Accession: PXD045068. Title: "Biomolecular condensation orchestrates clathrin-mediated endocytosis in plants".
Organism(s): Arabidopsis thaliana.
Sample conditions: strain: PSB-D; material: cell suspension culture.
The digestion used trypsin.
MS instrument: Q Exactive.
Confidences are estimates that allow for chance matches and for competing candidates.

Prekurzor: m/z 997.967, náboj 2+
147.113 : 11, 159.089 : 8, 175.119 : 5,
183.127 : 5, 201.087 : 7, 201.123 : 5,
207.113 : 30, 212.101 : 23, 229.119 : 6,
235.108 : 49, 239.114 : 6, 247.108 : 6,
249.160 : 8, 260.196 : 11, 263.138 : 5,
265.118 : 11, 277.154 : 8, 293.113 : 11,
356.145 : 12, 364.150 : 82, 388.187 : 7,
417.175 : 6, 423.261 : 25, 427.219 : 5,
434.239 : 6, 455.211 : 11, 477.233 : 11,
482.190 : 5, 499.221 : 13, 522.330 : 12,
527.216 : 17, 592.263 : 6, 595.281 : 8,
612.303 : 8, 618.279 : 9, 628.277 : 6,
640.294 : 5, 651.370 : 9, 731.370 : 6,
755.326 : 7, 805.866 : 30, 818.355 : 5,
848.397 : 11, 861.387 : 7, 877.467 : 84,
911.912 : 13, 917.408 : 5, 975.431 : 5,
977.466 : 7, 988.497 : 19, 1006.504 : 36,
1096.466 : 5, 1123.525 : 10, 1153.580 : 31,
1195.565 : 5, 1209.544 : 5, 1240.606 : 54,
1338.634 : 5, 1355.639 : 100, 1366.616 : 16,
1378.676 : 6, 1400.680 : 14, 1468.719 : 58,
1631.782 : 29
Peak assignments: 147.11 -> y1 +K | 260.20 -> y2 +L | 423.26 -> y3 +Y | 522.33 -> y4 +V | 651.37 -> y5 +E | 877.47 -> y7 +PE | 1006.50 -> y8 +E | 1153.58 -> y9 +F | 1240.61 -> y10 +S | 1355.64 -> y11 +D | 1468.72 -> y12 +L | 1631.78 -> y13 +Y | 235.11 -> b2 +YA | 364.15 -> b3 +E | 527.22 -> b4 +Y | 640.29 -> b5 +L | 755.33 -> b6 +D | 988.50 -> y8-H2O | 207.11 -> a2 | 499.22 -> a4 | 612.30 -> a5 | 201.09 -> int(AE) | 201.12 -> int(LD-CO) | 229.12 -> int(LD) | 249.16 -> int(YL-CO) | 263.14 -> int(VY) | 265.12 -> int(EY-CO) | 277.15 -> int(YL) | 293.11 -> int(EY) | 356.15 -> int(EPE) | 455.21 -> int(PEEV) | 477.23 -> int(AEYL) | 618.28 -> int(PEEVY)
Possible peptides:
1) YAEYLDSFEPEEVYLK, 99%
PTMs: none
Molecular formula: C94H131N17O31
Calculated mass: 1993.9197 Da
Share of listed intensity explained: 76%
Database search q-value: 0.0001
Precursor neutral mass: 1993.919 Da